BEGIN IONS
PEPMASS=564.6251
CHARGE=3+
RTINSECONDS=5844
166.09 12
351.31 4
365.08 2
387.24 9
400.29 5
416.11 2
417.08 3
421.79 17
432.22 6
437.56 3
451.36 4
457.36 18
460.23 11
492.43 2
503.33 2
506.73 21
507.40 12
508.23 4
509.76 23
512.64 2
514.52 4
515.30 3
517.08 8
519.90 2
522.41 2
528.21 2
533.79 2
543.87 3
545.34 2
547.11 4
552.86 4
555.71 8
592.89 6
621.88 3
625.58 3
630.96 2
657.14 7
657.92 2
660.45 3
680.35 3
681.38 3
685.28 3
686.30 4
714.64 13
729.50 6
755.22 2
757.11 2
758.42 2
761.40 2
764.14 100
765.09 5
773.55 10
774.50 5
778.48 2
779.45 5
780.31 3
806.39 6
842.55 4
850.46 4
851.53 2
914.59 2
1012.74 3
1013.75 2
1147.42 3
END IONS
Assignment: (tmtpro)-GYGFIAVDGGADVF
Reliability: 90%
Precursor error: +0.4 ppm
Share of listed intensity explained: 52%
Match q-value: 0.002
Observed mass: 1690.853 Da
Cleavage: one end was not made by the enzyme
Order taken from the database: G1-F4, D8-G9, A11-D12
Peak assignments: 166.09 y1, 421.79 b5++, 451.36 y4, 457.36 b6++, 506.73 b7++, 592.89 b9++, 680.35 y7, 714.64 b12++, 729.50 b4, 764.14 b13++, 779.45 y8, 780.31 y8 isotope, 842.55 b5, 850.46 y9, 851.53 y9 isotope, 1012.74 b7, 1013.75 b7 isotope

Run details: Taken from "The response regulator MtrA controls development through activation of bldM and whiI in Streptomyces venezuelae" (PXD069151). Organism: Streptomyces venezuelae. Experimental condition: strain: NRRL B-65442; material: mycelium from agar colonies; time: 5 days; mixed channels: wild type and mtrA deletion, each on MYM agar and R2YE agar; genome: NZ_CP018074.1. The peptides result from digestion with trypsin. Acquisition details: instrument Orbitrap Eclipse, fragmentation CID. Fragment tolerance: 0.5 m/z.